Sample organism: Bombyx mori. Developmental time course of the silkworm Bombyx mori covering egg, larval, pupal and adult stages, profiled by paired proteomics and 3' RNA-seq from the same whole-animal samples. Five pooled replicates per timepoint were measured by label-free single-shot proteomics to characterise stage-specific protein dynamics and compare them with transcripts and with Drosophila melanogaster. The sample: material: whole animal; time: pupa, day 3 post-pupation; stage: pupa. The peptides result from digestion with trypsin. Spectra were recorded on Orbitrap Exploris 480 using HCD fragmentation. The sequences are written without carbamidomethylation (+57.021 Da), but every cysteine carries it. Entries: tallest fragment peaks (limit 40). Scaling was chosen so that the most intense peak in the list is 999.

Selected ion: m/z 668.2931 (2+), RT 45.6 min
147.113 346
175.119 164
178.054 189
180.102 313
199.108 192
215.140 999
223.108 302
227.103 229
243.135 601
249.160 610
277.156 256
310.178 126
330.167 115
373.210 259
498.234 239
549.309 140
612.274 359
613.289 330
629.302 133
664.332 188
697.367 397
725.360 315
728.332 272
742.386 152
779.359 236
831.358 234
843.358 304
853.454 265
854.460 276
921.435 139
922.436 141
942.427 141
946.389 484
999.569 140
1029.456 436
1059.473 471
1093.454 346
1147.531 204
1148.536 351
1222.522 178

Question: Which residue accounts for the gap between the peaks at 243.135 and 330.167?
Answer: The residue matching the gap of 87.032 is serine (S), residue mass 87.032.

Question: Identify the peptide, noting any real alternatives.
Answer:
  LESYDN[+0.9840]GM[+15.9949]VYK [good, 95%]

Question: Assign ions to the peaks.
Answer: {"y1": 147.113, "y2": 310.178, "y6": 728.332, "y7": 843.358, "y9": 1093.454, "b2": 243.135, "b3": 330.167, "y5-CH4SO": 549.309, "y6-CH4SO": 664.332, "y7-CH4SO": 779.359, "y8-CH4SO": 942.427, "y9-CH4SO": 1029.456, "a2": 215.140}